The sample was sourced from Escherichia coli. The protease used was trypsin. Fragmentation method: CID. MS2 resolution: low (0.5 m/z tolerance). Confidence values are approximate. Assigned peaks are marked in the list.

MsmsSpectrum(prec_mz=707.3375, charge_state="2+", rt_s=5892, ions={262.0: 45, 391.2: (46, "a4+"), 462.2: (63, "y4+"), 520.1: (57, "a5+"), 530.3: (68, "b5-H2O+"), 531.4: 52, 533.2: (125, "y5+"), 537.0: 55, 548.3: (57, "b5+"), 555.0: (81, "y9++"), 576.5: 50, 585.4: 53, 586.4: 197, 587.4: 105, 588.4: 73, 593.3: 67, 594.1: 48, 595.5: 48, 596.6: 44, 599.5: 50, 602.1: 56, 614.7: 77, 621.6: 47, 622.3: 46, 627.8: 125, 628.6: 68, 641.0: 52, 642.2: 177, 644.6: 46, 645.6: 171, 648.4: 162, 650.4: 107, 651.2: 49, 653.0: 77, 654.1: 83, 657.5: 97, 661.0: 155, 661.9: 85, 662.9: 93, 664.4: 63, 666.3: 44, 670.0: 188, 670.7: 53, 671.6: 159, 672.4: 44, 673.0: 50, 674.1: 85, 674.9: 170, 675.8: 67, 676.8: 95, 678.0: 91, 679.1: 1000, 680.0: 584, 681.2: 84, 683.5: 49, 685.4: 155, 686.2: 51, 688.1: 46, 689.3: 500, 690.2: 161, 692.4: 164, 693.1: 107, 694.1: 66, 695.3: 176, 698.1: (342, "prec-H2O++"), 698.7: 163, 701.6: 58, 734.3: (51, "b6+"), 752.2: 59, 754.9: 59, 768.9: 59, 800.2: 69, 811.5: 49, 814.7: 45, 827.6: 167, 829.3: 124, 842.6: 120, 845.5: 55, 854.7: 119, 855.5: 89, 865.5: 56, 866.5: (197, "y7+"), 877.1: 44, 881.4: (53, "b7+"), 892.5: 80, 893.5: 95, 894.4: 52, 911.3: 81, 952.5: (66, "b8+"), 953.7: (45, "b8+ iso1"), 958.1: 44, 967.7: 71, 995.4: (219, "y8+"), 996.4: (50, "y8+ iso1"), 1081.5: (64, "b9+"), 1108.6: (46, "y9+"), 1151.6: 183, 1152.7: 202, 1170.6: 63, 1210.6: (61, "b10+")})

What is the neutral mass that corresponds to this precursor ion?
It is 1412.660 Da, since (m/z − 1.00728) × 2 gives that value.

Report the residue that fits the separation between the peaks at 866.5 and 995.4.
Peak-to-peak difference 128.9; matches glutamate (E), residue mass 129.0.

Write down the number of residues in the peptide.
The peptide is 12 residues long.

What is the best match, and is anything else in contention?
ASFIEWFAEEGK - 0.99

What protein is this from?
Succinate-semialdehyde dehydrogenase [NADP(+)] GabD (gabD, P25526), residues 113 to 124.

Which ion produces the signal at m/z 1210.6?
The m/z 1210.6 peak is b10+, meaning the first 10 residues (ASFIEWFAEE), charge 1+.